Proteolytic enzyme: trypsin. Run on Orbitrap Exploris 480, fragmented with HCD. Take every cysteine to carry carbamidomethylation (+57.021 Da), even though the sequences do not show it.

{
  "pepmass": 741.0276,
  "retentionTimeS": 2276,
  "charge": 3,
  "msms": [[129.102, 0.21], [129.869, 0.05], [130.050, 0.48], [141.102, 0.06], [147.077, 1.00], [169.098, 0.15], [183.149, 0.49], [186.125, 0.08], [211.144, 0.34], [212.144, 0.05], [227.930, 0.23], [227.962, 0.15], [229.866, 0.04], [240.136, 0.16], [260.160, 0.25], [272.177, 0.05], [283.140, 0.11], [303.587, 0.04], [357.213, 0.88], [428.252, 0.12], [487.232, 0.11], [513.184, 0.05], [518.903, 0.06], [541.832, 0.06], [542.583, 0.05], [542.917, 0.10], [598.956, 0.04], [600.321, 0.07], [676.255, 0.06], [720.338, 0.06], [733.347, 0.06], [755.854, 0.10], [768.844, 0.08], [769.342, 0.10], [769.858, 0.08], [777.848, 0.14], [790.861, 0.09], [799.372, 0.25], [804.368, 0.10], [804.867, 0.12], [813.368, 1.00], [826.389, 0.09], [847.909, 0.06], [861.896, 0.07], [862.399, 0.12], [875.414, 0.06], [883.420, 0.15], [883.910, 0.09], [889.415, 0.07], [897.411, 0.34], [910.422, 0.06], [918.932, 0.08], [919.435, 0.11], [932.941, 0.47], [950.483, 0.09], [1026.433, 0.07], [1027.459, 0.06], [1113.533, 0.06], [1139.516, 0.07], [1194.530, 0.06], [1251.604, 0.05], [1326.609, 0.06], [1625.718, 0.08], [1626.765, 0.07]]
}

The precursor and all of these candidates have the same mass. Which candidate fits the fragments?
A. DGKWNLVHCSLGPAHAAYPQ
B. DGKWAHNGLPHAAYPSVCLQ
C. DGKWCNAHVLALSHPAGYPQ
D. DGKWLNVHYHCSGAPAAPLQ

Candidate D. Totals of matched b and y ions: 3 for A, 3 for B, 2 for C and 14 for D.

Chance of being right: 99%
Explained peaks:
147.08: y1
813.37: b14(2+)
357.21: y3
183.15: internal-PL-CO
130.05: y1-NH3
932.94: b17(2+)
897.41: b16(2+)
211.14: internal-PL
260.16: y2
240.14: internal-APA
169.10: internal-AP
777.85: b13(2+)
804.87: b14-NH3(2+)
862.40: b15(2+)+i
428.25: y4
487.23: b4
283.14: b3-H2O
804.37: b14-H2O(2+)
769.34: b13-NH3(2+)
950.48: b8
186.13: internal-GK
768.84: b13-H2O(2+)
1625.72: b14
600.32: b5
861.90: b15(2+)
1113.53: b9
141.10: internal-AP-CO